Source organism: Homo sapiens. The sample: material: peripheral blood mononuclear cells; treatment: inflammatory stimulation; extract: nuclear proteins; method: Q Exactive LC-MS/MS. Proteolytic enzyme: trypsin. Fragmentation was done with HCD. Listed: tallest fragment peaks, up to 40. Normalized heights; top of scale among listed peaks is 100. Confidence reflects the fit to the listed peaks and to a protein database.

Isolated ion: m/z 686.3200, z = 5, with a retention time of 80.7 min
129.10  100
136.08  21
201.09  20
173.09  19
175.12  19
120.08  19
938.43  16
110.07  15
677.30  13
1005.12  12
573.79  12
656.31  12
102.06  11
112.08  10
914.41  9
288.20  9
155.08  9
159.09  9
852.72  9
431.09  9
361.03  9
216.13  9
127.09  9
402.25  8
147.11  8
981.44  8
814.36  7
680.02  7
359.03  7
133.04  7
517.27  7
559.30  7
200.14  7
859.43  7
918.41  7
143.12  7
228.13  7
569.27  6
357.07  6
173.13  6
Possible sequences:
- SKAEAEAWYQC(+57.02)RYEELRVTAGNHC(+57.02)DNLR picked at isotope +1 (0.85)
- something unlisted (0.15)
Modifications: carbamidomethylation on C11 and carbamidomethylation on C24; Calculated monoisotopic mass: 3425.5630 Da; Explained intensity: 27%; Bonds covered: 7 of 27; Source protein: Keratin, type II cuticular Hb2 (KRT82, Q9NSB4); Species: Homo sapiens; Observed mass: 3426.564 Da (M+1 peak)
Annotated peaks: Imm-E (102.06) | Imm-H (110.07) | Imm-C(cam) (133.04) | Imm-Y (136.08) | Imm-W (159.09) | y1 (175.12) | b2 (216.13) | y2 (288.20) | y3 (402.25) | y4 (517.27) | y5 (677.30) | y6 (814.36)